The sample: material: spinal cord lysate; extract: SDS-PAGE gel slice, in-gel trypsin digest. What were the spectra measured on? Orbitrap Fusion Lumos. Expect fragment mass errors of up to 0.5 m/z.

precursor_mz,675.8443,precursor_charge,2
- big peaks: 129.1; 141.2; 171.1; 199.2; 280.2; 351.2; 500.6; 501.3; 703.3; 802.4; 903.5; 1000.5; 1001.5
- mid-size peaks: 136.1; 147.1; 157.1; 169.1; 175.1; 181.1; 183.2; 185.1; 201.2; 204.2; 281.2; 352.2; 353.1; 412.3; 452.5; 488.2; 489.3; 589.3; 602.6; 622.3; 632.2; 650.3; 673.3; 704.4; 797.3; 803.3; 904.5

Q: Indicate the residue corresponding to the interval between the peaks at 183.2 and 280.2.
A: The gap equals 97.0 and corresponds to proline (P), which has a residue mass of 97.1.

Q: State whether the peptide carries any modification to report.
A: Yes. Present: ammonia loss on the N-terminus.

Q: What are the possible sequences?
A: (-17.03)-QAPAPTVNTHFGK (very high)

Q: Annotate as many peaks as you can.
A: 129.1 = y1-H2O+ | 147.1 = y1+ | 183.2 = b2+ | 204.2 = y2+ | 280.2 = b3+ | 351.2 = y3+ or b4+ | 452.5 = y8++ | 488.2 = y4+ | 500.6 = y9++ or b10++ | 589.3 = y5+ | 703.3 = y6+ | 704.4 = y6+ isotope | 802.4 = y7+ | 803.3 = y7+ isotope | 903.5 = y8+ | 904.5 = y8+ isotope | 1000.5 = y9+ | 1001.5 = y9+ isotope

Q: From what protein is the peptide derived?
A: Neuroligin-3 (Nlgn3, Q8BYM5), residues 35 to 47.